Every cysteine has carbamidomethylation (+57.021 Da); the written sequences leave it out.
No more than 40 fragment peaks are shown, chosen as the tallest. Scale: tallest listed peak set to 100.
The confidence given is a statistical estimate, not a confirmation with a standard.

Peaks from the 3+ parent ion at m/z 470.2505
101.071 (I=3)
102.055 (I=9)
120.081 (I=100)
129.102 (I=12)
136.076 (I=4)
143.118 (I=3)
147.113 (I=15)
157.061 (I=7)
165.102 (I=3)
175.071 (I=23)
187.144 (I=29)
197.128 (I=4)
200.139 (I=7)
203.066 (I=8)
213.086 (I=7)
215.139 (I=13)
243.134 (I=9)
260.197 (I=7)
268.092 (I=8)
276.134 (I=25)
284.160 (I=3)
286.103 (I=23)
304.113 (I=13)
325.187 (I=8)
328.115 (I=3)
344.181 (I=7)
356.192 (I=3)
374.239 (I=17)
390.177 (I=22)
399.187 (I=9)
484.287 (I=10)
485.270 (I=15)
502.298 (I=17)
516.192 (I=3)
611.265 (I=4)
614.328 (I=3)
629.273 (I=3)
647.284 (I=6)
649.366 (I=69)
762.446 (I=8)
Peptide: DSTLETIFQNLK
Match probability: 99%
Modifications: none
Formula: C62H101N15O22
Calculated monoisotopic mass: 1407.7246 Da
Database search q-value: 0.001
Neutral mass: 1407.730 Da
Specificity: one end was not made by the enzyme
Residues the ladder does not order: D1-S2, L4-T6
Explained peaks:
101.071 (I=3) immonium Q
102.055 (I=9) immonium E
120.081 (I=100) immonium F
129.102 (I=12) y1-H2O
136.076 (I=4) ?
143.118 (I=3) ?
147.113 (I=15) y1
157.061 (I=7) ?
165.102 (I=3) ?
175.071 (I=23) a2
187.144 (I=29) int(TL-CO)
197.128 (I=4) int(TL-H2O)
200.139 (I=7) ?
203.066 (I=8) b2
213.086 (I=7) ?
215.139 (I=13) int(TL)
243.134 (I=9) int(LE)
260.197 (I=7) y2
268.092 (I=8) ?
276.134 (I=25) int(FQ)
284.160 (I=3) ?
286.103 (I=23) b3-H2O
304.113 (I=13) b3
325.187 (I=8) y5(2+)
328.115 (I=3) ?
344.181 (I=7) int(TLE)
356.192 (I=3) int(QNL)
374.239 (I=17) y3
390.177 (I=22) int(FQN)
399.187 (I=9) b4-H2O
484.287 (I=10) y4-H2O
485.270 (I=15) y4-NH3
502.298 (I=17) y4
516.192 (I=3) ?
611.265 (I=4) ?
614.328 (I=3) ?
629.273 (I=3) b6-H2O
647.284 (I=6) b6
649.366 (I=69) y5
762.446 (I=8) y6

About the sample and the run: Material from Capra hircus was analysed. The sample: material: rumen fluid. Proteolytic enzyme: trypsin. The measurements were made on Q Exactive HF.